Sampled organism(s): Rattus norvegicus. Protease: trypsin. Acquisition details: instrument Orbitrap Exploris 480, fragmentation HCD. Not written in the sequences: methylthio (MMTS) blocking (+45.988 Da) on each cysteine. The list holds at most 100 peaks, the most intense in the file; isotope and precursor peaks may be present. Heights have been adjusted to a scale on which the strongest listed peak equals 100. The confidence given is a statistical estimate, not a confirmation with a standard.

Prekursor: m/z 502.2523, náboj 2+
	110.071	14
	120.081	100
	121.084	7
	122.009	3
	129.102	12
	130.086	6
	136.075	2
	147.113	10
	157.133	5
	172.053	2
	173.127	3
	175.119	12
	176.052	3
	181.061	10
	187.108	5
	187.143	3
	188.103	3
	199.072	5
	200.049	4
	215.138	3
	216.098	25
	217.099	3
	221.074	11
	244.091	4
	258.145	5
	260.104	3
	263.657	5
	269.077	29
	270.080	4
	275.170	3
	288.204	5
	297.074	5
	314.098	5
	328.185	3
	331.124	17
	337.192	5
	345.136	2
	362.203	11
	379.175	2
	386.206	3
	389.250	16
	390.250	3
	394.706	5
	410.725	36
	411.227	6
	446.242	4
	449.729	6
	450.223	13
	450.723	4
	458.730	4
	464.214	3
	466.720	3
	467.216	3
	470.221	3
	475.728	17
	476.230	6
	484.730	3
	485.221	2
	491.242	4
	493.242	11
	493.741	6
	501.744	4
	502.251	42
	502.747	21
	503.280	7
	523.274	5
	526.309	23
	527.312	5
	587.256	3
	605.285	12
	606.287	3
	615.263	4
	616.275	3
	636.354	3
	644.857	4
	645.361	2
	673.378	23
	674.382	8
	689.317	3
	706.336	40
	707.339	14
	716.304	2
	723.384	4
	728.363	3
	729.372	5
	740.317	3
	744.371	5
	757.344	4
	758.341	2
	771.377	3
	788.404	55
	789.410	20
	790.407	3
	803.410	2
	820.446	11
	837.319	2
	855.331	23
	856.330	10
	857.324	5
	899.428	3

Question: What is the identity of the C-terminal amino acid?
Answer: R, that is, arginine.

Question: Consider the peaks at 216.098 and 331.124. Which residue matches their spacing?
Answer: They sit 115.026 apart, and that matches aspartate (D) (residue mass 115.027).

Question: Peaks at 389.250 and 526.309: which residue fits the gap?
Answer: The interval measures 137.059 and matches histidine (H), residue mass 137.059.

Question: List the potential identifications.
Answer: SQDFHTLR [99%]

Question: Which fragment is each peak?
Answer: 110.071 imm(H), 120.081 imm(F), 121.084 imm(F) iso1, 175.119 y1, 187.143 internal TL-CO, 188.103 a2, 199.072 b2-NH3, 215.138 internal TL, 216.098 b2, 217.099 b2 iso1, 244.091 internal QD, 263.657 y4^2, 288.204 y2, 314.098 b3-NH3, 328.185 y5-H2O^2, 331.124 b3, 337.192 y5^2, 389.250 y3, 390.250 y3 iso1, 394.706 y6^2, 449.729 y7-H2O^2, 450.223 y7-NH3^2, 450.723 y7-NH3^2 iso1, 493.242 precursor-H2O^2, 493.741 precursor-H2O^2 iso1, 502.251 precursor^2, 526.309 y4, 527.312 y4 iso1, 673.378 y5, 674.382 y5 iso1, 716.304 b6, 771.377 y6-NH3, 788.404 y6, 789.410 y6 iso1, 790.407 y6 iso2, 899.428 y7-NH3
Likely co-fragmented peptide: FCTNESQK [z=2] - 147.113 y1, 275.170 y2, 297.074 b2, 362.203 y3, 491.242 y4, 605.285 y5, 706.336 y6, 855.331 y7